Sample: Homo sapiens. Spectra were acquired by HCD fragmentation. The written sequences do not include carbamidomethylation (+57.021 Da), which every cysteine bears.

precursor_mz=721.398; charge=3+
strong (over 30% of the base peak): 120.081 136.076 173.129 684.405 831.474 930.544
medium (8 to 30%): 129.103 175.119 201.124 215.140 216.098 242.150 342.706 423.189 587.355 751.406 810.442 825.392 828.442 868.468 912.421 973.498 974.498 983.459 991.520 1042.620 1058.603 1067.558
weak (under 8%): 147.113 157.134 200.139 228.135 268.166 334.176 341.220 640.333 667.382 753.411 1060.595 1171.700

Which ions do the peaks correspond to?
175.119 [y1+] | 587.355 [y5+] | 684.405 [y6+] | 342.706 [y6++] | 831.474 [y7+] | 930.544 [y8+] | 1058.603 [y9+] | 201.124 [b2+] | 828.442 [b8+] | 991.520 [b9+] | 667.382 [y6-NH3+] | 640.333 [b6-H2O+] | 753.411 [b7-H2O+] | 810.442 [b8-H2O+] | 973.498 [b9-H2O+] | 173.129 [a2+] | 200.139 [int QV-CO] | 216.098 [int NT] | 228.135 [int QV] | 242.150 [int LQ] | 268.166 [int PGL] | 334.176 [int LGY] | 341.220 [int LQV] | 120.081 [imm F] | 136.076 [imm Y] | 974.498 [b9-H2O+ M+1]

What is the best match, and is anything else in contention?
TVNTELLGYLQVFPGLLER (very strong)

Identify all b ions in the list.
b2, b8 and b9.

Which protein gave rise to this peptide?
Ataxin-10 (ATXN10, Q9UBB4), residues 314 to 332.